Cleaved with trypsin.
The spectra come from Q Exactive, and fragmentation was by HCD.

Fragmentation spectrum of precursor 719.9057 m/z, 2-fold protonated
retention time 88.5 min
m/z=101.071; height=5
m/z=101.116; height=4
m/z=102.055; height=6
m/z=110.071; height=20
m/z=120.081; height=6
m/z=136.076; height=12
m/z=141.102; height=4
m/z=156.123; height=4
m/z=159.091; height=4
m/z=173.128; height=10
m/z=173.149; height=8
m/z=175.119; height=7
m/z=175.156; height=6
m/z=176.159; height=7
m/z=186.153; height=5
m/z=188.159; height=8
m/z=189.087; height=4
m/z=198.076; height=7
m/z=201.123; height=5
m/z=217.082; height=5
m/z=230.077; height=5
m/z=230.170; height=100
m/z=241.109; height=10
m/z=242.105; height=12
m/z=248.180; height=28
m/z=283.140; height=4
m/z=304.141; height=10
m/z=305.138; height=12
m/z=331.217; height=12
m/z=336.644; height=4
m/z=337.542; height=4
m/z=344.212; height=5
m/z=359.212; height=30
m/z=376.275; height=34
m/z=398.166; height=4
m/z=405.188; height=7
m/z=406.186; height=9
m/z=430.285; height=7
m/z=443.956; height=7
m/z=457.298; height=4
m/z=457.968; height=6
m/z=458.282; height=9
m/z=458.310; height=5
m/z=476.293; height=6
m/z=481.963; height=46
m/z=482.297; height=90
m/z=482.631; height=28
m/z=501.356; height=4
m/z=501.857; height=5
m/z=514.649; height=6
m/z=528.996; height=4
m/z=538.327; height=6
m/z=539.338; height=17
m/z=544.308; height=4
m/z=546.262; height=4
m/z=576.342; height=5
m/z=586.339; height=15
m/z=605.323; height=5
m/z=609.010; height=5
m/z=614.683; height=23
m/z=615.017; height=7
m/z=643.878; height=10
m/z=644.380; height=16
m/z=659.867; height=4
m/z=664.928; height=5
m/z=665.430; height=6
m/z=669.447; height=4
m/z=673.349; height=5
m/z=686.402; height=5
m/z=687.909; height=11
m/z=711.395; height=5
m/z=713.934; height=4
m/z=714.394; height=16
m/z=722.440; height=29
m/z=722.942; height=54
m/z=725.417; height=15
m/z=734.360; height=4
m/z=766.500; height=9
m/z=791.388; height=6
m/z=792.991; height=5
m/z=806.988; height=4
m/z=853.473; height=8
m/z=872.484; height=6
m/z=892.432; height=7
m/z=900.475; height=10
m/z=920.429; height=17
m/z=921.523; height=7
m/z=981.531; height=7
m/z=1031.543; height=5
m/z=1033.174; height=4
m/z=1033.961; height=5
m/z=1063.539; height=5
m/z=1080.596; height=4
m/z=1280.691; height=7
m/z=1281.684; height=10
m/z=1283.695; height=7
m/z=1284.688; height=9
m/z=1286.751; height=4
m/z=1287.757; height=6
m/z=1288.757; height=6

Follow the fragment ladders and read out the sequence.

The 2+ precursor ion, m/z 719.9057, has neutral mass 1437.797 Da.

Reading from the C-terminal end, the y series starts at water plus a proton (19.018):
y1 376.275: +357.257 = K(+229.16)
y2 539.338: +163.063 = Y
y3 725.417: +186.079 = W
y4 853.473: +128.056 = Q
y5 981.531: +128.058 = Q
y6 1080.596: +99.065 = V
Step from the last y ion to MH+: 358.21 = E with the terminal +229.16

b ladder (N-terminus first), start = proton (1.007):
b1 359.212: +358.205 = E with the terminal +229.16
b2 458.282: +99.070 = V
b3 586.339: +128.057 = Q
b4 714.394: +128.055 = Q
b5 900.475: +186.081 = W
b6 1063.539: +163.064 = Y
Between the last b ion and the whole peptide (MH+ - H2O): 357.25 = K(+229.16)

The matched peptide is (tmt)-EVQQWYK(tmt), calculated mass 1437.802 Da.

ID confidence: confident
Peaks accounted for:
intact tag	230.170
y1+	376.275
b1+	359.212
y2+	539.338
b4+	714.394
b3+	586.339
y3+	725.417
imm(Y)	136.076
a1+	331.217
b5+	900.475
b2+	458.282
y4+	853.473
y5+	981.531
a2+	430.285
a5+	872.484
imm(E)	102.055
precursor-NH3++	711.395
a4+	686.402
imm(Q)	101.071
b6+	1063.539
imm(W)	159.091
y6+	1080.596